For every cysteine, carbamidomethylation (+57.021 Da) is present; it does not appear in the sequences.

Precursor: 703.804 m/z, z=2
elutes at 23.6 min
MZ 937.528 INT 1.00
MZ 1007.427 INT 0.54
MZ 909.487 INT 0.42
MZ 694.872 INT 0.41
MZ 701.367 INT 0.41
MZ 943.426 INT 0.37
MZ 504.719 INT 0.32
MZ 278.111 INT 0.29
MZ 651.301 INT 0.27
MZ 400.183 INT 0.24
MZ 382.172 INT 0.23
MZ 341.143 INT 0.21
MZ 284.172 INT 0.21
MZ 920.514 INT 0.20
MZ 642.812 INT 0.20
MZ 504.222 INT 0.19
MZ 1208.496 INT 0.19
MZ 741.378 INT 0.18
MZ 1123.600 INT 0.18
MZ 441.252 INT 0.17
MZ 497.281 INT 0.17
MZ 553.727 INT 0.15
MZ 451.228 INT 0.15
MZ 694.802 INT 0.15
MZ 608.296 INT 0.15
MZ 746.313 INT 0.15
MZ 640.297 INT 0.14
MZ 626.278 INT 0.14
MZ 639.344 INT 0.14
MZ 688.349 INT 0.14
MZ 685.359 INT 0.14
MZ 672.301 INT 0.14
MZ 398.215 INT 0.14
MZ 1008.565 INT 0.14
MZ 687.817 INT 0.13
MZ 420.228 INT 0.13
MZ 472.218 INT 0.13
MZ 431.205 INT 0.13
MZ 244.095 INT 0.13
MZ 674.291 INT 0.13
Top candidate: TPSNPM(ox)GSTTFNH
Probability correct: 0.90
Formula: C58H87N17O22S
Calculated monoisotopic mass: 1405.5932 Da
Cleavages seen: 3 of 12
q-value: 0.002
Labelled peaks: y7++ 382.172; y9 1007.427; y9++ 504.222; y11 1208.496; b4 400.183; y7-NH3 746.313; y9-CH4SO 943.426; y9-CH4SO++ 472.218; prec-H2O++ 694.802

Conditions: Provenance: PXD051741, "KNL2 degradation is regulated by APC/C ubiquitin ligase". Species: Arabidopsis thaliana. Conditions of this sample: extract: IgG bead affinity purification, in-gel tryptic digest. Digestion protease: trypsin. The instrument used was maXis.